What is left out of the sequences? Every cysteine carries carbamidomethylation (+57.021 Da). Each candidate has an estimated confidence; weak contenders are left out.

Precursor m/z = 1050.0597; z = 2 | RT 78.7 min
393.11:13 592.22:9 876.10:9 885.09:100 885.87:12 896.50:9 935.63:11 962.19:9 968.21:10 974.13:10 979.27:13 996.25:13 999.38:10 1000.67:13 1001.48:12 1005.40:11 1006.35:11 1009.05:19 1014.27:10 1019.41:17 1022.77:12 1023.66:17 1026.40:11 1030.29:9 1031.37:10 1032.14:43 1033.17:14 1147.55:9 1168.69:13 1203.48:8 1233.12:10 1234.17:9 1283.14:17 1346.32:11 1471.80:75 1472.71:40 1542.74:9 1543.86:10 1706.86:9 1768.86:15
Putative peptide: AASTPEAPNLQESALLIFAR (fairly high, 90%)
Calculated monoisotopic mass: 2098.1059 Da
Explained intensity: 49%
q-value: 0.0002
Order not shown by the fragments: P5-E6, P8-L10, E12-I17, F18-R20
Assigned peaks: 393.11 (y3), 876.10 (y16-H2O(2+)), 885.09 (y16(2+)), 935.63 (y17(2+)), 979.27 (y18(2+)), 1019.41 (y9), 1147.55 (y10), 1471.80 (y13), 1472.71 (y13 isotope), 1542.74 (y14), 1543.86 (y14 isotope), 1706.86 (b17), 1768.86 (y16)

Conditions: The enzyme used for digestion was trypsin. Fragment ions were generated by CID. Fragments were measured at unit resolution, so match them within 0.5 m/z.